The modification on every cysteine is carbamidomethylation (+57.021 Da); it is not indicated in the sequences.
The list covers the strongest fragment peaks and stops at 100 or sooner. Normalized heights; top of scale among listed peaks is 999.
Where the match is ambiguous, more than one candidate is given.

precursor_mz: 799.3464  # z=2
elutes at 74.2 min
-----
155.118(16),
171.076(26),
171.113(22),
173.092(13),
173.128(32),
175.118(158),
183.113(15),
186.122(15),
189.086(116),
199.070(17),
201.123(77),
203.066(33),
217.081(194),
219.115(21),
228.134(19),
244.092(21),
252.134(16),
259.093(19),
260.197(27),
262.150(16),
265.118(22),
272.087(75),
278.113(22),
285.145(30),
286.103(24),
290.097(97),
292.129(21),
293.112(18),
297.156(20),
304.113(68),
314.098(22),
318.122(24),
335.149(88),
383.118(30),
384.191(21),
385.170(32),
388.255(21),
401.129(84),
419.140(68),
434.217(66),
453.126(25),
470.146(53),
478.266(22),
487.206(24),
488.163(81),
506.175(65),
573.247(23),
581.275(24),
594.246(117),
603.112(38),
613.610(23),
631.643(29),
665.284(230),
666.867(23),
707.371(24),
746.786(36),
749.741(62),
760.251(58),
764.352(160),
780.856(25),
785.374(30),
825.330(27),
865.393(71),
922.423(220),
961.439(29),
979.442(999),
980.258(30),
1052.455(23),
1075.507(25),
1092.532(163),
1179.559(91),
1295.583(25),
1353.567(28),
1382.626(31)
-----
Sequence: SESDSIGGTVACVCR
Est. probability: 0.90
Share of listed intensity explained: 76%
Backbone bonds with an ion: 13 of 14
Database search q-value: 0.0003
Order not fixed by the main ion series: S1-E2
Ions assigned: 175.118 (y1 +R), 335.149 (y2 +C), 434.217 (y3 +V), 594.246 (y4 +C), 665.284 (y5 +A), 764.352 (y6 +V), 865.393 (y7 +T), 922.423 (y8 +G), 979.442 (y9 +G), 1092.532 (y10 +I), 1179.559 (y11 +S), 217.081 (b2 +SE), 304.113 (b3 +S), 419.140 (b4 +D), 506.175 (b5 +S), 318.122 (y2-NH3), 961.439 (y9-H2O), 1075.507 (y10-NH3), 581.275 (y11-H2O++), 199.070 (b2-H2O), 286.103 (b3-H2O), 401.129 (b4-H2O), 488.163 (b5-H2O), 189.086 (a2), 171.113 (int IG), 173.128 (int SI-CO), 183.113 (int SI-H2O), 201.123 (int SI), 203.066 (int SD), 228.134 (int IGG), 272.087 (int SDS-H2O), 290.097 (int SDS)

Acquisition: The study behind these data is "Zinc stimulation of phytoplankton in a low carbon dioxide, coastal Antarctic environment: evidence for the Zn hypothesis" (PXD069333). Enzymatic digestion was performed using trypsin. Which instrument? Orbitrap Fusion.